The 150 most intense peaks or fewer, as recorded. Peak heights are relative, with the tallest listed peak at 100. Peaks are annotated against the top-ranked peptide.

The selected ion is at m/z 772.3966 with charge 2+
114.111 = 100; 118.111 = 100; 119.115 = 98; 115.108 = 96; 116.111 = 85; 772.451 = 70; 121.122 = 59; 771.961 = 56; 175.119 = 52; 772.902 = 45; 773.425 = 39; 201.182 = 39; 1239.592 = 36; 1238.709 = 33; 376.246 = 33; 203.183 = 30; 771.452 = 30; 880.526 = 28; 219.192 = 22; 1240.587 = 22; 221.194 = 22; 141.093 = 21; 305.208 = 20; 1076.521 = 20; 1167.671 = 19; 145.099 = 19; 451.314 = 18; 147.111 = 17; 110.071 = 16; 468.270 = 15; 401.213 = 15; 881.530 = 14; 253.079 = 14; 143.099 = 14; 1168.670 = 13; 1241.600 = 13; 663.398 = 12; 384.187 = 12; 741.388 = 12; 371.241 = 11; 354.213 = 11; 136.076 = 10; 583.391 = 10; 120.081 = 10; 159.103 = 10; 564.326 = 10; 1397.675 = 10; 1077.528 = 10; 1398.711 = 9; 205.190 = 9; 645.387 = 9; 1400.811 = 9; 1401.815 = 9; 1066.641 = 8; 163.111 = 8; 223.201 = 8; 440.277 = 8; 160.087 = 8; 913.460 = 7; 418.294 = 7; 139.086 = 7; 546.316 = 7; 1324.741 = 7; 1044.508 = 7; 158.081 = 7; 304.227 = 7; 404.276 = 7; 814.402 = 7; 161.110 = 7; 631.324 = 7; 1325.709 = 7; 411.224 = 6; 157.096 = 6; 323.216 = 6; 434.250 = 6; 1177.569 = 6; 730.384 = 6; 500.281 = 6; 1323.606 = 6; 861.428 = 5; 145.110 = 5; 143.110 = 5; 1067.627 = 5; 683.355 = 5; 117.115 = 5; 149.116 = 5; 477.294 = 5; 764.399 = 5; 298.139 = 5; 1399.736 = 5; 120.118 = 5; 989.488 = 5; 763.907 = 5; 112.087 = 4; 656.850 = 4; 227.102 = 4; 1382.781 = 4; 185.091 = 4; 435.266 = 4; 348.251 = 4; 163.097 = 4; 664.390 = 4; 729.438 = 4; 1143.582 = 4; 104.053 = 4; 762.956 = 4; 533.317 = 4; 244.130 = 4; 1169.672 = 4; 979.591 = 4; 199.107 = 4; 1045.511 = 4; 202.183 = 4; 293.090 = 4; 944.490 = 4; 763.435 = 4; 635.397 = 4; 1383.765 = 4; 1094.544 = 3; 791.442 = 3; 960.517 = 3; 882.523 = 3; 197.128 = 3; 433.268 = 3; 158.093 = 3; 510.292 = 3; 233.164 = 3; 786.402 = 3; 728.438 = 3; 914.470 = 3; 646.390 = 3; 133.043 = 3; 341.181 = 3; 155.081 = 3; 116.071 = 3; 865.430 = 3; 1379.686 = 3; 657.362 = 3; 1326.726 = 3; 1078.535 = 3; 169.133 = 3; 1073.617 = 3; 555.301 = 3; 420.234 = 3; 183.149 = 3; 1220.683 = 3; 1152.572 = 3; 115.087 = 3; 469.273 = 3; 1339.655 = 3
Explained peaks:
* 175.119 = y1 +R
* 401.213 = y3 +PE
* 500.281 = y4 +V
* 631.324 = y5 +M
* 730.384 = y6 +V
* 861.428 = y7 +M
* 989.488 = y8 +Q
* 1076.521 = y9 +S
* 468.270 = b1 +(+304.21)-Y
* 555.301 = b2 +S
* 683.355 = b3 +Q
* 814.402 = b4 +M
* 913.460 = b5 +V
* 1044.508 = b6 +M
* 1143.582 = b7 +V
* 158.093 = y1-NH3
* 384.187 = y3-NH3
* 440.277 = a1
* 104.053 = M immonium
* 112.087 = R-NH3 immonium
* 136.076 = Y immonium
* 114.111 = reporter ion
* 115.108 = reporter ion
* 116.111 = reporter ion
* 117.115 = reporter ion
* 118.111 = reporter ion
* 119.115 = reporter ion
* 120.118 = reporter ion
* 121.122 = reporter ion
* 469.273 = b1+i
* 914.470 = b5+i
* 1045.511 = b6+i
* 1077.528 = y9+i
* 1078.535 = y9+2i
Putative peptide: (+304.21)-YSQMVMVPER
Assignment confidence: 0.99
PTMs: an iTRAQ 8-plex tag on the N-terminus
Formula: C60[13C]7H110N17[15N]O19S2
Explained intensity: 39%

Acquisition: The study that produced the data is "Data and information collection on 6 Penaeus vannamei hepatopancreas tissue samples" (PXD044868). The sample was sourced from Penaeus vannamei. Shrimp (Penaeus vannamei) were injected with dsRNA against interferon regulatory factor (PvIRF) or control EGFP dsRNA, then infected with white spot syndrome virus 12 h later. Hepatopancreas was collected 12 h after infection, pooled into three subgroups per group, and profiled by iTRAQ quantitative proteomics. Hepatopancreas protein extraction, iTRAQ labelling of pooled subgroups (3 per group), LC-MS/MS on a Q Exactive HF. Sample details: material: hepatopancreas; treatment: white spot syndrome virus infection; time: 12 h post infection. Protein cleavage by trypsin. Measurements were performed with Q Exactive HF as the instrument.